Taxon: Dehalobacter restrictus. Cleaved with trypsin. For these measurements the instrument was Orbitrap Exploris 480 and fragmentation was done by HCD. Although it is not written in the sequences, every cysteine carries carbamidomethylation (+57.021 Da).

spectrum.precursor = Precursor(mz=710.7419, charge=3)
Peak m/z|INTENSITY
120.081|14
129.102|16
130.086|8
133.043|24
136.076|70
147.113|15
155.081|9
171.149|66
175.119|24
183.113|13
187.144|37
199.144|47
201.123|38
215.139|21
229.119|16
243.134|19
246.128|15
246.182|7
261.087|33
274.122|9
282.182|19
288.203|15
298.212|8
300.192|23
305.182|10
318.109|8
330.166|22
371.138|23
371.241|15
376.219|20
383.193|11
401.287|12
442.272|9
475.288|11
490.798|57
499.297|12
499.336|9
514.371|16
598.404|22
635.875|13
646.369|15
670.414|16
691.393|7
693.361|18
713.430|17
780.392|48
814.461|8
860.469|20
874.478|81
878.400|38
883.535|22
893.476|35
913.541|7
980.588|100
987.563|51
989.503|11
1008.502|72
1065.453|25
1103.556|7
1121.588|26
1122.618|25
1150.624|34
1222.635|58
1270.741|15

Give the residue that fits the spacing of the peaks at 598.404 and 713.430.
Observed 115.026, residue mass 115.027, matched to aspartate (D).

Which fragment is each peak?
175.119 y1; 499.336 y4; 598.404 y5; 713.430 y6; 883.535 y8; 442.272 y8^2; 980.588 y9; 490.798 y9^2; 371.241 b3; 499.297 b4; 646.369 b5; 874.478 b7; 987.563 b8; 1150.624 b9; 383.193 internal PGLD; 120.081 immonium F; 136.076 immonium Y

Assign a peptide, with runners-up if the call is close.
RTIQFLDLYPGLDVKPVR
Reliability: 99%

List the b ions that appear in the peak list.
b3, b4, b5, b7, b8 and b9.

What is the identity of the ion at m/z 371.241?
m/z 371.241 corresponds to b3, i.e. the first 3 residues (RTI), charge 1+.

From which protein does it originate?
Porphobilinogen deaminase (hemC, A0A857DMG3), residues 133 to 150.

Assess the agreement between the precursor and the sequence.
+2.0 ppm, based on a calculated m/z of 710.7405.